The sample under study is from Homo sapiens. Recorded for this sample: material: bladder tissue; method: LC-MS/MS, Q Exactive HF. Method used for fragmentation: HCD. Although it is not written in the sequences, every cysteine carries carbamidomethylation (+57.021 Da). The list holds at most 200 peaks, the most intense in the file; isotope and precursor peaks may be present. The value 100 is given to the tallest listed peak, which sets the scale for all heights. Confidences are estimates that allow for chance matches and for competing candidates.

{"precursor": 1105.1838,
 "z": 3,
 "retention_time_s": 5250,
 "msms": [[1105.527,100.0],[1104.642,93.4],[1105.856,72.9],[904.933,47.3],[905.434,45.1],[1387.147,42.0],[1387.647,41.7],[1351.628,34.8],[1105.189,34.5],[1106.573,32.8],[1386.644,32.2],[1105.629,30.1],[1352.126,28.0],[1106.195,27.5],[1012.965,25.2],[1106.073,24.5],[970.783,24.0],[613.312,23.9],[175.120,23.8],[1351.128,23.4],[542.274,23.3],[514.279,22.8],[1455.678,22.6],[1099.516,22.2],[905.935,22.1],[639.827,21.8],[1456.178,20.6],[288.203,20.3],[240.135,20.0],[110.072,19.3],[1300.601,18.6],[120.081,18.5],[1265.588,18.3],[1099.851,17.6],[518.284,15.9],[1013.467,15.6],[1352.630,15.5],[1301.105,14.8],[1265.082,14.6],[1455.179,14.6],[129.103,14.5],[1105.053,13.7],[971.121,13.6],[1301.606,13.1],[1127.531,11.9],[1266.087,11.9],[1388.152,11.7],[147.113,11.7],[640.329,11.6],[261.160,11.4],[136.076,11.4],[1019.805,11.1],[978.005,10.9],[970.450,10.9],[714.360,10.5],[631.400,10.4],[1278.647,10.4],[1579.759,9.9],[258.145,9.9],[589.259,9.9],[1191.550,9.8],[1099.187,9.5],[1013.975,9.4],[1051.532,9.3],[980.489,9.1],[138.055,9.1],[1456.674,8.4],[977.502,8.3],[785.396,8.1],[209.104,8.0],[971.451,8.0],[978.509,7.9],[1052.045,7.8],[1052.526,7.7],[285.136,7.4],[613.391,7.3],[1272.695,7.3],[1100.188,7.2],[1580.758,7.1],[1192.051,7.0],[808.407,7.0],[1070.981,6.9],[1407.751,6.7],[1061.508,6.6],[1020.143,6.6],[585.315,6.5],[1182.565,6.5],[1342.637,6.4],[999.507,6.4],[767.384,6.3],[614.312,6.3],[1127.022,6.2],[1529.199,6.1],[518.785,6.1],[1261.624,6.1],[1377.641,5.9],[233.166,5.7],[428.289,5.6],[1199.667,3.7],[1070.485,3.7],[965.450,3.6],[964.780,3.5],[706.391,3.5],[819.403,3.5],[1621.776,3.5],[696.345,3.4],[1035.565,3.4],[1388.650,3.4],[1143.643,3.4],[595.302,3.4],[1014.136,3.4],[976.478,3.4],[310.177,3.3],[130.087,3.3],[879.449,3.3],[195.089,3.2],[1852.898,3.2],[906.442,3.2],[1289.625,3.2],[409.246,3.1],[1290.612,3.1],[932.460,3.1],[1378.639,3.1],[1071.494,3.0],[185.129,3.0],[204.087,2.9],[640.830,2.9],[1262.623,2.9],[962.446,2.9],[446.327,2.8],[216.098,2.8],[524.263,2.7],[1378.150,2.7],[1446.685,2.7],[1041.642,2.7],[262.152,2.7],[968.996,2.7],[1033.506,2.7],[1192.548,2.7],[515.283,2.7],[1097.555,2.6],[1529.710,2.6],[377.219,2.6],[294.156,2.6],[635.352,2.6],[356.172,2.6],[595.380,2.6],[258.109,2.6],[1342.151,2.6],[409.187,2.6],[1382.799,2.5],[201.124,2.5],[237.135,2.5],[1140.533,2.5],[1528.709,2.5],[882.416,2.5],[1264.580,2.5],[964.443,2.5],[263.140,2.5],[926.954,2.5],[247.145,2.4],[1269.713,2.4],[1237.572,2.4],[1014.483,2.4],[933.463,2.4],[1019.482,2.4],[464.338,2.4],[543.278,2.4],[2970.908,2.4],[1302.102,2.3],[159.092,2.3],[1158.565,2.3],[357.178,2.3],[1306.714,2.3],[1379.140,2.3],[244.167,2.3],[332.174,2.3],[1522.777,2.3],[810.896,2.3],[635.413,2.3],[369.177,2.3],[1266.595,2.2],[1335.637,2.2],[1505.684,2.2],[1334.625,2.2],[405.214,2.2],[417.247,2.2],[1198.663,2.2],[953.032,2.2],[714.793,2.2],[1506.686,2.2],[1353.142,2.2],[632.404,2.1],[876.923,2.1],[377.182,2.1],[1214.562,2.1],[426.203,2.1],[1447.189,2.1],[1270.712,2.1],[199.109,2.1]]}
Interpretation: ASVFHATAFELDTDGNPFDQDIYGREELR [99%]
Chemical formula: C146H213N39O50
Intensity explained: 67%
Cleavages seen: 18 of 28
Protein match: Serpin H1 (SERPINH1, P50454)
Position in protein: 349-377
Marked peaks:
175.120 y1
288.203 y2
417.247 y3
1035.565 y8
518.284 y8^2
1278.647 y10
639.827 y10^2
819.403 y13^2
904.933 y15^2
962.446 y16^2
1012.965 y17^2
1070.485 y18^2
1127.022 y19^2
1191.550 y20^2
1265.082 y21^2
1300.601 y22^2
1351.128 y23^2
1386.644 y24^2
1455.179 y25^2
1528.709 y26^2
1019.482 y26^3
258.145 b3
405.214 b4
542.274 b5
613.312 b6
714.360 b7
785.396 b8
932.460 b9
1061.508 b10
1289.625 b12
1505.684 b14
1261.624 y10-17
810.896 y13-17^2
1377.641 y24-18^2
240.135 b3-18
524.263 b5-18
595.302 b6-18
696.345 b7-18
767.384 b8-18
377.219 a4
514.279 a5
585.315 a6
1033.506 a10
1099.187 precursor-18^3
1099.516 precursor-17^3
1105.189 precursor^3
209.104 int HA
247.145 int VF
285.136 int FH
356.172 int FHA
357.178 int QDI
110.072 Imm-H
120.081 Imm-F
136.076 Imm-Y
515.283 a5 13C
518.785 y8^2 13C
543.278 b5 13C
614.312 b6 13C
640.329 y10^2 13C
640.830 y10^2 13C2
905.434 y15^2 13C
905.935 y15^2 13C2
906.442 y15^2 13C3
933.463 b9 13C
1013.467 y17^2 13C
1013.975 y17^2 13C2
1014.483 y17^2 13C3
1070.981 y18^2 13C
1099.851 precursor-17^3 13C
1100.188 precursor-17^3 13C2
1105.527 precursor^3 13C
1105.856 precursor^3 13C2
1106.195 precursor^3 13C3
1127.531 y19^2 13C
1192.051 y20^2 13C
1192.548 y20^2 13C2
1262.623 y10-17 13C
1265.588 y21^2 13C
1266.087 y21^2 13C2
1266.595 y21^2 13C3
1301.105 y22^2 13C
1301.606 y22^2 13C2
1302.102 y22^2 13C3
1351.628 y23^2 13C
1352.126 y23^2 13C2
1352.630 y23^2 13C3
1378.150 y24-18^2 13C
1387.147 y24^2 13C
1387.647 y24^2 13C2
1388.152 y24^2 13C3
1455.678 y25^2 13C
1456.178 y25^2 13C2
1456.674 y25^2 13C3
1506.686 b14 13C
1529.199 y26^2 13C
1529.710 y26^2 13C2